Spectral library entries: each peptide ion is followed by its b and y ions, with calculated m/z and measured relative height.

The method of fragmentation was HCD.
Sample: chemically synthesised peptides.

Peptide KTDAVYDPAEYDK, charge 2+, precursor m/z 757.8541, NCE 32
    147.113   19 [y1]
    230.150   8 [b2]
    262.140   18 [y2]
    345.177   11 [b3]
    416.214   7 [b4]
    425.203   28 [y3]
    445.716   2 [b8 2+]
    515.282   16 [b5]
    554.246   11 [y4]
    625.283   4 [y5]
    678.346   7 [b6]
    722.336   100 [y6]
    793.373   32 [b7]
    837.362   16 [y7]
    961.463   4 [b9]
    1000.426   28 [y8]
    1090.505   8 [b10]
    1099.494   13 [y9]
    1170.531   11 [y10]
    1253.568   2 [b11]
    1285.558   16 [y11]
    1368.595   5 [b12]
    1386.606   14 [y12]

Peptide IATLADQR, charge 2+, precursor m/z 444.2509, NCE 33
    175.119   36 [y1]
    185.128   38 [b2]
    286.176   9 [b3]
    303.178   100 [y2]
    387.709   19 [y7 2+]
    418.204   12 [y3]
    489.242   55 [y4]
    602.326   26 [y5]
    703.373   80 [y6]
    774.410   66 [y7]

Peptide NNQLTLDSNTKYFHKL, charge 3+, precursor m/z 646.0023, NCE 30
    132.102   16 [y1]
    229.093   37 [b2]
    260.197   43 [y2]
    357.152   28 [b3]
    397.256   19 [y3]
    468.769   5 [y7 2+]
    470.236   7 [b4]
    544.324   12 [y4]
    569.306   24 [y9 2+]
    626.820   37 [y10 2+]
    683.362   39 [y11 2+]
    707.388   18 [y5]
    733.886   100 [y12 2+]
    790.428   76 [y13 2+]
    835.482   6 [y6]
    854.457   15 [y14 2+]
    902.952   7 [b15 2+]
    936.530   9 [y7]
    1050.573   5 [y8]
    1137.605   10 [y9]
    1252.632   14 [y10]
    1365.716   4 [y11]
    1466.764   4 [y12]